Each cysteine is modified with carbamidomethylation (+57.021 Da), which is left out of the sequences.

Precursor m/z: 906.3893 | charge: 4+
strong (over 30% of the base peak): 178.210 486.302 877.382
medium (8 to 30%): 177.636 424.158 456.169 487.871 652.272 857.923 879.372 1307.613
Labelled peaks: 486.302 = y3 +PK(+114.04)K, 1307.613 = y10, 652.272 = b5, 877.382 = b7 +PQ
Hits: {"YTSHYPQPGDDGYEEINEGYGNFMEENPK(+114.04)K": "55%", "anything else": "45%"}

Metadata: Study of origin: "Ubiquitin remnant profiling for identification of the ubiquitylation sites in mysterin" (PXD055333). The sample was taken from Homo sapiens. Sample details: strain: HEK293T; material: cells; extract: K-ε-GG ubiquitin remnant peptide enrichment. The proteins had been digested by trypsin. Acquired on Orbitrap Fusion Lumos with HCD.